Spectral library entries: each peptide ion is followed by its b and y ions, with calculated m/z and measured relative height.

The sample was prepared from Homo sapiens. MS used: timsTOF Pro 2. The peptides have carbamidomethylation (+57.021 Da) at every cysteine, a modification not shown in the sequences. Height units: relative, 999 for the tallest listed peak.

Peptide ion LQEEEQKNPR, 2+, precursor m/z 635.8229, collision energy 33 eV
272.172 614 y2
371.193 213 b3
386.215 491 y3
500.235 213 b4
514.310 590 y4
629.278 385 b5
642.368 590 y5
771.411 614 y6
900.453 999 y7
999.474 360 b8
1029.496 401 y8

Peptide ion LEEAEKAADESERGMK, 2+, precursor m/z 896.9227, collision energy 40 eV
491.276 236 y4
572.256 799 b5
707.350 818 y6
836.393 908 y7
842.425 818 b8
957.452 454 b9
1022.457 999 y9
1086.495 363 b10
1093.494 872 y10

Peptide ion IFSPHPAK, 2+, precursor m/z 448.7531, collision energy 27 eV
261.160 999 b2
315.203 913 y3
348.192 444 b3
452.262 777 y4
549.314 592 y5
582.303 604 b5
636.346 752 y6
750.393 740 b7
783.415 617 y7